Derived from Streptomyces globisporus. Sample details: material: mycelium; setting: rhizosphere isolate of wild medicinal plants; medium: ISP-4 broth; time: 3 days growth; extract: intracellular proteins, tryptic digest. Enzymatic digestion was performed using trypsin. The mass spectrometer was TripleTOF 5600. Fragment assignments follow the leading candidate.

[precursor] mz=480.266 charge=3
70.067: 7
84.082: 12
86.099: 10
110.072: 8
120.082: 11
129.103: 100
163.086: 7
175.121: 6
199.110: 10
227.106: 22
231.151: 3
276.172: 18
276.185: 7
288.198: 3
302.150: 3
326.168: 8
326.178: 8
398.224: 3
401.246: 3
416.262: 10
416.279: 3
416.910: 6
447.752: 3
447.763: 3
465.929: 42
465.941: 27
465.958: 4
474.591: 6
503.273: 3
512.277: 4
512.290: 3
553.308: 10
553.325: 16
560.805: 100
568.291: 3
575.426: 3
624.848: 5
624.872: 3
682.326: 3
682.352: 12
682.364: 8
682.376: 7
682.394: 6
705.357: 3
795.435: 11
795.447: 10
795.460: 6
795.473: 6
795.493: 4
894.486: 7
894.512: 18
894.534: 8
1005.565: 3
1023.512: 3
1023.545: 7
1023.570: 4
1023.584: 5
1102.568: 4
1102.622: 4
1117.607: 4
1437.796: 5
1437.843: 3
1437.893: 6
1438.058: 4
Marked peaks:
  70.067 Imm-P
  86.099 Imm-L/I
  175.121 y1
  288.198 y2
  398.224 b7(2+)
  416.262 y3
  447.752 b8(2+)
  474.591 parent-NH3(3+)
  503.273 b9-H2O(2+)
  512.277 b9(2+)
  795.435 b7
  894.512 b8
  1023.545 b9
Hits:
1. EDRLLPAVEQLR | 0.80
2. another sequence or form | 0.20